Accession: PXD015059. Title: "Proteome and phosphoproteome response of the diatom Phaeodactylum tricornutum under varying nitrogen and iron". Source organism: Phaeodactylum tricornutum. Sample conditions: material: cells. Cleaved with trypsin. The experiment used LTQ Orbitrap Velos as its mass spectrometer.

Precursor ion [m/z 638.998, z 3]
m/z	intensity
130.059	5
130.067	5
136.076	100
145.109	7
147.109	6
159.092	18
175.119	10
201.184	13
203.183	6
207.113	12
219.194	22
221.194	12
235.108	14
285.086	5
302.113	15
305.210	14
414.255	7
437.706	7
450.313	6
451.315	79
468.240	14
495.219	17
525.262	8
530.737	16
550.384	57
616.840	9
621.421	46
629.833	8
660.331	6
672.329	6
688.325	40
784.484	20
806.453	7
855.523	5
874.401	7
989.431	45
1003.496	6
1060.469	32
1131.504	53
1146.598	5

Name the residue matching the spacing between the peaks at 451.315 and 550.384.
For a gap of 99.069, the match is valine (V), with residue mass 99.068.

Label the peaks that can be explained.
y1 (451.32), y2 (550.38), y3 (621.42), y4 (784.48), y5 (855.52), b1 (468.24), b2 (525.26), b3 (688.33), b4 (874.40), b5 (989.43), b6 (1060.47), b7 (1131.50), a3 (660.33), int. AY-CO (207.11), int. AY (235.11), int. WD (302.11), Y immonium (136.08), W immonium (159.09), cleaved tag (305.21)

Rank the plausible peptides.
[+304.2054]-M[+31.9898]GYWDAAYAVK[+304.2054] - highly likely, 90%

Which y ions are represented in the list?
y1, y2, y3, y4 and y5.

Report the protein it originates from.
Ribulose bisphosphate carboxylase large chain (rbcL, Q9TK52), residues 26 to 36.

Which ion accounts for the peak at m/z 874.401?
The ion b4 gives the peak at m/z 874.401; it corresponds to the first 4 residues (MGYW), charge 1+.

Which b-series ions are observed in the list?
b1, b2, b3, b4, b5, b6 and b7.